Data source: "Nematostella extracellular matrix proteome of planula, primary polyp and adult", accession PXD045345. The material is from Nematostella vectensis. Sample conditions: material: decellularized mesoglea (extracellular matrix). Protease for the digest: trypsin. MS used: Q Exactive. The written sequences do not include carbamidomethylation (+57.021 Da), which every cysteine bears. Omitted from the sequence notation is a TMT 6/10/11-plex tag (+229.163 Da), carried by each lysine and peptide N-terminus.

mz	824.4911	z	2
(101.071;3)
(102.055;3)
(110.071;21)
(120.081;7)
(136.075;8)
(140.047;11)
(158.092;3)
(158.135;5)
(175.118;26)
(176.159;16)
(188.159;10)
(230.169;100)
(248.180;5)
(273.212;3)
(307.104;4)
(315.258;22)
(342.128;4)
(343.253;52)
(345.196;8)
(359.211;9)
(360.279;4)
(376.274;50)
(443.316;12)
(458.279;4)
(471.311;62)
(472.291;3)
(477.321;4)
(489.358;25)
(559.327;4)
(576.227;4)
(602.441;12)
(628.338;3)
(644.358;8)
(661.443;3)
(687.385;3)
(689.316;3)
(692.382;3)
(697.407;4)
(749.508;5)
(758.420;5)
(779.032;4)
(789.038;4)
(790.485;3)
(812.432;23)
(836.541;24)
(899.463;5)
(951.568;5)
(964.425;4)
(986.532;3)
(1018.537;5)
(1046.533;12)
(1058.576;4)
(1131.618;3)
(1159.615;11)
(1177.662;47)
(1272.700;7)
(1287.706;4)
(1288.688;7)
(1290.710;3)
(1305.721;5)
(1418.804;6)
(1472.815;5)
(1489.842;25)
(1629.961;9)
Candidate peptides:
  LQPEDSFILK: confident
Theoretical neutral mass: 1646.9649 Da
Precursor error: +1.7 ppm
Intensity explained: 69%
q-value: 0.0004
Source protein: AAA+ ATPase domain-containing protein (NEMVEDRAFT_v1g159788, A7RKK0)
Location: 2105-2114
Organism: Nematostella vectensis
Fragment ions: 230.169: tag ion | 471.311: b2 | 343.253: b1 | 376.274: y1 | 1177.662: y8 | 489.358: y2 | 836.541: y5 | 812.432: b5 | 315.258: a1 | 443.316: a2 | 602.441: y3 | 1046.533: b7 | 1159.615: b8 | 644.358: y9-H2O^2+ | 1272.700: b9 | 1288.688: y9-NH3 | 120.081: F immonium | 1305.721: y9 | 1018.537: a7 | 749.508: y4 | 951.568: y6 | 899.463: b6 | 697.407: b4 | 342.128: int(PED) | 1287.706: y9-H2O | 576.227: int(PEDSF) | 1131.618: a8 | 101.071: Q immonium | 102.055: E immonium | 689.316: int(PEDSFI)